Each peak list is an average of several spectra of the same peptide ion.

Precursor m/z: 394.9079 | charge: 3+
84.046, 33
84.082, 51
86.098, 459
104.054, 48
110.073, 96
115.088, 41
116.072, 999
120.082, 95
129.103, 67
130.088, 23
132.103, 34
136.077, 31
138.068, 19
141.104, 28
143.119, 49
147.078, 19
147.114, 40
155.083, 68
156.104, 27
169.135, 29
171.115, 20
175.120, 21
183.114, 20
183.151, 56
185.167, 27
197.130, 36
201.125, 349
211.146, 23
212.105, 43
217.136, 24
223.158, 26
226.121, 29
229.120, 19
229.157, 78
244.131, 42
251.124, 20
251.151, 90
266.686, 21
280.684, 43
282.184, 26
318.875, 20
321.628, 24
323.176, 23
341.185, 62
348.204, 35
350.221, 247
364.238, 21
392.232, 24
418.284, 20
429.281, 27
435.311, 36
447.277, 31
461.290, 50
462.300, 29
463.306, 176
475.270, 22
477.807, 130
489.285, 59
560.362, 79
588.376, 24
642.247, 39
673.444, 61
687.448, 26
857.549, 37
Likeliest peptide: DIPGLVKELAK (very high, 99%)
Modifications: none | Protein match: Long-chain-fatty-acid--CoA ligase (fadD, P69451) | Protein positions: 287-297
Fragment ions:
84.05 → E-H2O immonium
84.08 → K-NH3 immonium
86.10 → L/I immonium
129.10 → y1-H2O
130.09 → y1-NH3
147.11 → y1
201.13 → a2
229.12 → b2
318.88 → y9+++
429.28 → y8++
477.81 → y9++
588.38 → y5
687.45 → y6
857.55 → y8

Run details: Sample organism: Escherichia coli. Fragmentation used: HCD.